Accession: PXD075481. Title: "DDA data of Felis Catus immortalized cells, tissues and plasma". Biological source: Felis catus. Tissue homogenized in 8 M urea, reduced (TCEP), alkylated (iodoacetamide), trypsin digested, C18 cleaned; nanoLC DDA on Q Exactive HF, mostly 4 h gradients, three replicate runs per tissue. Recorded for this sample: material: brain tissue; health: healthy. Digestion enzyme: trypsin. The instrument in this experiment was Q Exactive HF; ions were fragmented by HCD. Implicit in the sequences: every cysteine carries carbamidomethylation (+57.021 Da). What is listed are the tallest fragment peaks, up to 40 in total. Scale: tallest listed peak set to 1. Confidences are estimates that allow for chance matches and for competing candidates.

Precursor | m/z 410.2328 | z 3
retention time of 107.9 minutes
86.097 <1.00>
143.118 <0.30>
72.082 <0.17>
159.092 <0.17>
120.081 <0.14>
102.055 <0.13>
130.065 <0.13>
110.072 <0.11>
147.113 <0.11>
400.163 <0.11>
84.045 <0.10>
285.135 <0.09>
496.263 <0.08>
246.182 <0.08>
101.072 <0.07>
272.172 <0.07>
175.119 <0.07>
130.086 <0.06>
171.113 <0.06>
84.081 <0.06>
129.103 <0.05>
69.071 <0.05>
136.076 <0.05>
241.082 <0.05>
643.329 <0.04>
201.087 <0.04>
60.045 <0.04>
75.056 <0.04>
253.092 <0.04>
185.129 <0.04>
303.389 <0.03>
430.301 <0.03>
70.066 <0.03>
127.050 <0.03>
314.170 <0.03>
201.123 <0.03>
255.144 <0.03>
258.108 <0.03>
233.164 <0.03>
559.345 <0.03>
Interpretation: GIQEEIEALVK (0.99)
Mass error: +4.5 ppm
Cleavages seen: 5 of 10
Protein match: Dihydropyrimidinase-related protein 2 (DPYSL2, A0ABI7XY36)
Protein positions: 252-262
Fragment annotation:
* 72.082 = imm(V)
* 84.045 = imm(E-H2O)
* 84.081 = imm(K-NH3)
* 86.097 = imm(L/I)
* 101.072 = imm(Q)
* 102.055 = imm(E)
* 129.103 = y1-H2O
* 130.086 = y1-NH3
* 143.118 = a2
* 147.113 = y1
* 171.113 = b2
* 185.129 = int. AL
* 201.087 = int. EA
* 246.182 = y2
* 258.108 = int. QE
* 314.170 = int. IEA
* 430.301 = y4
* 559.345 = y5